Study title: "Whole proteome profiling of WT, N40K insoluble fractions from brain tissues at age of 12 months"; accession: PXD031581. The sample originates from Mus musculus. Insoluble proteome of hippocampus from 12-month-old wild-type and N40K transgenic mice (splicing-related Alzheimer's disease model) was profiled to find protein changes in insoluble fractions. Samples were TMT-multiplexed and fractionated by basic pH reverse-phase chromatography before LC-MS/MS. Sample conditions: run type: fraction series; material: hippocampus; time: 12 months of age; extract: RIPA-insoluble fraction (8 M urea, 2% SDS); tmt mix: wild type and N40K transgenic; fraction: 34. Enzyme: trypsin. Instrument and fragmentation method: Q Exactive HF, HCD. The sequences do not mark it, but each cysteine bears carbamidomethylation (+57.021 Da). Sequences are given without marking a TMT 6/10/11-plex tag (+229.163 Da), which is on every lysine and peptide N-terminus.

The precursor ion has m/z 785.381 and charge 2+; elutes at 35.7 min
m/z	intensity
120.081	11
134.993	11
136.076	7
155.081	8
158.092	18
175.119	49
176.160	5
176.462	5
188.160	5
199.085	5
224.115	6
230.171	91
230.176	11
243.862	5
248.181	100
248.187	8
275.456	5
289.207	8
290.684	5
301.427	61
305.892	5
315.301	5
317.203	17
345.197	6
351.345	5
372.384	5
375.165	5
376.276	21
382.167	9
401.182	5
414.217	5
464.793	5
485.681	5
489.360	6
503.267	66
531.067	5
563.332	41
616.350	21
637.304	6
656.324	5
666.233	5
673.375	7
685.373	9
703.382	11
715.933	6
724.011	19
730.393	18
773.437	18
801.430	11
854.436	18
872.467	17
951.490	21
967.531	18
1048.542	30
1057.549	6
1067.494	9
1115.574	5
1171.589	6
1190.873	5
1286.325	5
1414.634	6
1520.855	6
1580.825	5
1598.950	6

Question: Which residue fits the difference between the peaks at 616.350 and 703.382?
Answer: Delta = 87.032; match: serine (S) (residue mass 87.032).

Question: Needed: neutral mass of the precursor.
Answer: 1568.747 Da; that is (m/z − 1.00728) times 2.

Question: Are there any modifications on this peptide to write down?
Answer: No, none to report.

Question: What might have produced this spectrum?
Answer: {"SADLSFCQQER": "98%"}

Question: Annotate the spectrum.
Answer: y(1) = 175.119; y(8) = 1067.494; b(1) = 317.203; b(3) = 503.267; b(4) = 616.350; b(5) = 703.382; y(1)-NH3 = 158.092; b(5)-H2O = 685.373; a(1) = 289.207; immonium F = 120.081; intact tag = 230.171

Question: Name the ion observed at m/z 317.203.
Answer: Identity of m/z 317.203: b(1) - the first residue (S), charge 1+.